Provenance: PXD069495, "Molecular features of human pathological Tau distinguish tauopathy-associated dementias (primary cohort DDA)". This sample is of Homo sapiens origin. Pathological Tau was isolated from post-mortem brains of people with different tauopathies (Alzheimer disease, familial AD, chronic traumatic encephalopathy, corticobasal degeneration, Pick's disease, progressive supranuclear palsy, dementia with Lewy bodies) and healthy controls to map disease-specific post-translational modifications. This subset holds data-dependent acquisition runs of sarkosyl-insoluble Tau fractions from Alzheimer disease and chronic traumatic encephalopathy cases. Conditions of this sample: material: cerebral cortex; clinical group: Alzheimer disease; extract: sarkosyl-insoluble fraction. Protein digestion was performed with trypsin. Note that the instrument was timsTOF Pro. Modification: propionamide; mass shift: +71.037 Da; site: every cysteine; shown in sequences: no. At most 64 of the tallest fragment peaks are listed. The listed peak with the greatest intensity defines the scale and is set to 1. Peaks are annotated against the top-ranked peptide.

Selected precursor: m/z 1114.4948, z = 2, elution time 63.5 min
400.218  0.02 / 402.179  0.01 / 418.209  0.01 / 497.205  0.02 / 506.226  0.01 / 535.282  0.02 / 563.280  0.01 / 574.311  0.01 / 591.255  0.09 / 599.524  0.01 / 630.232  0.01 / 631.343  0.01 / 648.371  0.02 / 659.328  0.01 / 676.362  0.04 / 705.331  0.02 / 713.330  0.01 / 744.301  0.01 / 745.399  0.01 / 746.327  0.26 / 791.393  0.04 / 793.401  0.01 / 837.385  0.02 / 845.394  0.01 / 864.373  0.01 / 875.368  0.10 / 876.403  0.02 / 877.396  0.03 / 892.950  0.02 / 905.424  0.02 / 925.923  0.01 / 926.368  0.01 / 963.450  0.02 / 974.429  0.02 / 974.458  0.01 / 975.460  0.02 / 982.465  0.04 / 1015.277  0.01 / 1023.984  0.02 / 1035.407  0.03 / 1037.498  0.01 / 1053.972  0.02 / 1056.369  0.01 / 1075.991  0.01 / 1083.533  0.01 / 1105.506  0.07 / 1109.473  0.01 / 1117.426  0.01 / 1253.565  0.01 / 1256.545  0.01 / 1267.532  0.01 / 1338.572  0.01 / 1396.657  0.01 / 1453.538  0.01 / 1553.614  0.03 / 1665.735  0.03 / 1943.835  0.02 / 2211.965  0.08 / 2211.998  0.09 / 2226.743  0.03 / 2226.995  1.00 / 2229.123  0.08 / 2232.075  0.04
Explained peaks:
418.209  y4
746.327  y7 +PGC
875.368  y8 +E
974.429  y9 +V
1665.735  y15
400.218  b4
563.280  b5 +Y
676.362  b6 +L
659.328  b6-NH3
648.371  a6
1105.506  prec-H2O^2
Putative peptide: ATLNYLNGDYEVEPGCGGER
Probability: 0.90
Lower-ranked matches: none close
Molecular formula: C94H142N26O35S; Monoisotopic mass: 2226.9852 Da; Explained intensity: 22%; Cleavages seen: 7 of 19; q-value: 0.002; Source protein: Adenylate cyclase type 5 (ADCY5, O95622); Observed mass: 2226.975 Da; Stretches of unproven order: A1-N4, N7-E11, P14-C16, G17-R20